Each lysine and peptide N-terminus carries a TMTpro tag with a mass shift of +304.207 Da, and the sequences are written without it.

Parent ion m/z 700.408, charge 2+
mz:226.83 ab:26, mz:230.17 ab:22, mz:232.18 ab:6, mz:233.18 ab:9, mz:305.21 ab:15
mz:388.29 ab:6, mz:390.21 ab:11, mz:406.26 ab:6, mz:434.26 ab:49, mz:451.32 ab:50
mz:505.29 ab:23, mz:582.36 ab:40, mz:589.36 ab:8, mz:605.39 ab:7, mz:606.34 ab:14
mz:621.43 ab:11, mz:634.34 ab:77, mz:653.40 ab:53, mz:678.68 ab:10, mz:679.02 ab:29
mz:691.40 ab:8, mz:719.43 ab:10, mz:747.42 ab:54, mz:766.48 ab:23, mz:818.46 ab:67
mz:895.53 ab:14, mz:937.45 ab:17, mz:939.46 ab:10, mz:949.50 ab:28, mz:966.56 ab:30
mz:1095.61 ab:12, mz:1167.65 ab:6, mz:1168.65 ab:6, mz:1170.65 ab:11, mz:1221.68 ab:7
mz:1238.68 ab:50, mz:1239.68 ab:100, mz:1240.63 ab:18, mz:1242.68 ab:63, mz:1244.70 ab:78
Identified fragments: 305.21 is cleaved tag, 406.26 is a1, 434.26 is b1, 451.32 is y1, 505.29 is b2, 582.36 is y2, 606.34 is a3, 634.34 is b3, 653.40 is y3, 691.40 is precursor-H2O²⁺, 719.43 is a4, 747.42 is b4, 766.48 is y4, 818.46 is b5, 895.53 is y5, 949.50 is b6, 966.56 is y6
Peptide matches:
- EAEIAMK (99%)
Modified residues: only the fixed ones | Chemical formula: C49[13C]14H108N10[15N]4O18S | Bonds covered: 6 of 6 | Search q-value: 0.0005 | Source protein: Uncharacterized protein (Bd0944, Q6MPB4) | Residues: 38-44 | Organism: Bdellovibrio bacteriovorus | Neutral mass: 1398.801 Da | Residues whose order the peaks leave open: none

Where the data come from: Organism(s): Bdellovibrio bacteriovorus HD100. Proteolysis was carried out with trypsin. Measured on Orbitrap Fusion Lumos.